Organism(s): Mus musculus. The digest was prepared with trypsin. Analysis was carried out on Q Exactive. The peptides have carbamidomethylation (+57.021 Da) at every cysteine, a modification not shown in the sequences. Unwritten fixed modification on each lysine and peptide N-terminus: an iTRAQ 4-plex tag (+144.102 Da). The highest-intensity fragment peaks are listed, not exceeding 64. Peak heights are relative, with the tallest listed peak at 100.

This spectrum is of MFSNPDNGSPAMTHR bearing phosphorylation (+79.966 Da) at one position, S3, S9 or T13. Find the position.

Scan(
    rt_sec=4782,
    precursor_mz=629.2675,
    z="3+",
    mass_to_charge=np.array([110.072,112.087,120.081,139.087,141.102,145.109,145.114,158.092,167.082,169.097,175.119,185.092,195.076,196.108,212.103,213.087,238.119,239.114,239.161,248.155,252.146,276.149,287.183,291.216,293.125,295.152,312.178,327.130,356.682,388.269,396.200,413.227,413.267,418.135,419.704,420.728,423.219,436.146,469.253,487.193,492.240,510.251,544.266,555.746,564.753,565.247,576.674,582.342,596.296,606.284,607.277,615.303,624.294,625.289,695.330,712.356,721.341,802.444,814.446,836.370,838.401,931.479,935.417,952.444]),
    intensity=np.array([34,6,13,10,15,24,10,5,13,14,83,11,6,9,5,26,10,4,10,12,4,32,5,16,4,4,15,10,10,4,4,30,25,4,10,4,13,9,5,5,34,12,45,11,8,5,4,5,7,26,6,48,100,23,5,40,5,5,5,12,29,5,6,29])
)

S9 fits y4 at 544.266, y5 at 615.303 and y6 at 712.356; the alternative, T13, fails to. There is a fit between b3 at 510.251, b4 at 624.294 and b6 at 836.370 and S9, and none between b3 at 510.251, b4 at 624.294 and b6 at 836.370 and S3. The modification is located at S9, i.e. MFSNPDNGS[Phospho]PAMTHR.

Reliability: very strong
Peak identities: 624.294 = b4; 175.119 = y1; 615.303 = y5; 544.266 = y4; 712.356 = y6; 492.240 = b3-H2O; 110.072 = imm. H; 276.149 = b1; 413.227 = y3; 952.444 = y9-H3PO4; 838.401 = y8-H3PO4; 213.087 = internal-PD; 606.284 = b4-H2O; 145.109 = whole tag; 312.178 = y2; 141.102 = internal-PA-CO; 169.097 = internal-PA; 423.219 = b2; 120.081 = imm. F; 510.251 = b3; 248.155 = a1; 836.370 = b6; 185.092 = internal-PD-CO; 327.130 = internal-NPD; 419.704 = y8-H3PO4++; 356.682 = y6++; 596.296 = a4; 112.087 = imm. R-NH3; 158.092 = y1-NH3; 212.103 = internal-NP; 721.341 = b5; 695.330 = y6-NH3; 239.114 = internal-TH; 295.152 = y2-NH3; 396.200 = y3-NH3